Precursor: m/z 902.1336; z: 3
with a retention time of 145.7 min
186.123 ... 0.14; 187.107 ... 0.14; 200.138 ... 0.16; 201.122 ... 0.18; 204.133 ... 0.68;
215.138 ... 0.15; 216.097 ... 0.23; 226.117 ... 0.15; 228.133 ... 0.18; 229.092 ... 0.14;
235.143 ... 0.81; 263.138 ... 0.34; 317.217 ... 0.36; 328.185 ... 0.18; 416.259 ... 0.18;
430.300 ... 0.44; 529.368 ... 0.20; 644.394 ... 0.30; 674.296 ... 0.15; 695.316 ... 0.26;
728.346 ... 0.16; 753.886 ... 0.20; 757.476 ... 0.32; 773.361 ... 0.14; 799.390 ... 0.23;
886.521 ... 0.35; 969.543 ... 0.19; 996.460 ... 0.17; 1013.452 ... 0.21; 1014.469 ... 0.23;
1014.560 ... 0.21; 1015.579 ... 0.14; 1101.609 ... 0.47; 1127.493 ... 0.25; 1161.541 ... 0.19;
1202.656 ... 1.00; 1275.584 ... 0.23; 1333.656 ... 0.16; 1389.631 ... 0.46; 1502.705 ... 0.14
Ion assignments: 204.133 -> y2 +GK | 317.217 -> y3 +I | 430.300 -> y4 +L | 529.368 -> y5 +V | 644.394 -> y6 +D | 757.476 -> y7 +I | 886.521 -> y8 +E | 1101.609 -> y10 +SQ | 1202.656 -> y11 +T | 263.138 -> b2 +YV | 728.346 -> b6 | 799.390 -> b7 +A | 1014.469 -> b10 +GGT | 1161.541 -> b11 +F | 1275.584 -> b12 +N | 1389.631 -> b13 +N | 695.316 -> b13^2+ | 1502.705 -> b14 +I | 186.123 -> y2-H2O | 187.107 -> y2-NH3 | 996.460 -> b10-H2O | 235.143 -> a2 | 200.138 -> NI-CO internal | 215.138 -> IT internal | 216.097 -> SQ internal | 228.133 -> NI internal | 229.092 -> NN internal | 328.185 -> IDV internal
First choice: YVWAAHAGGTFNNITSQEIDVLIGK
ID confidence: very strong
Mods: none; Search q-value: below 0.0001; Source protein: Profilin (PFN2, A0A671ULN2); Protein positions: 29-53; Organism: Sparus aurata; Residues whose order the peaks leave open: Y1-V2, W3-H6, G8-T10, S16-Q17, G24-K25

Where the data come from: Biological source: Sparus aurata. Recorded for this sample: material: skin mucus; treatment: hypoxia. Proteolytic enzyme: trypsin. Instrument | Q Exactive.